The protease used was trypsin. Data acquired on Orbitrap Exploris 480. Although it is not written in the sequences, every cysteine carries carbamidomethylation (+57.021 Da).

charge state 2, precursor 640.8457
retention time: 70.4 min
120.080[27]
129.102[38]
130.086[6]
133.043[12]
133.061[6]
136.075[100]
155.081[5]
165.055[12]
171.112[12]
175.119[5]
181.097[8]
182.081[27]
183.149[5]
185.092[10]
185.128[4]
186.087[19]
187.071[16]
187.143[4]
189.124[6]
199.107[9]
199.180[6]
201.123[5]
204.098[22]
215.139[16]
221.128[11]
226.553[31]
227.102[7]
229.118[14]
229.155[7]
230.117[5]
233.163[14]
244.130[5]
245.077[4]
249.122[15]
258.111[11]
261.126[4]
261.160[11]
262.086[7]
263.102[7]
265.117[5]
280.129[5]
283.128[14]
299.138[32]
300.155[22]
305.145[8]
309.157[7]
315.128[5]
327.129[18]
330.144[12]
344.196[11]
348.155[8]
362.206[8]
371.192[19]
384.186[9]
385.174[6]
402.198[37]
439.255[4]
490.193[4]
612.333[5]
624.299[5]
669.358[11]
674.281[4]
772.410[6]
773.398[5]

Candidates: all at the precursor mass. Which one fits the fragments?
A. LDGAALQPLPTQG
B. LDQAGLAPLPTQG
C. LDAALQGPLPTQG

It is C, LDAALQGPLPTQG. b and y ions matched: 6 for A, 6 for B and 8 for C.

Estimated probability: 0.99
Peaks accounted for: y4 = 402.198, y2 = 204.098, b3 = 300.155, b4 = 371.192, y2-H2O = 186.087, y2-NH3 = 187.071, b2 = 229.118, b7 = 669.358, y4-H2O = 384.186, y3 = 305.145, y4-NH3 = 385.174, b6 = 612.333, a2 = 201.123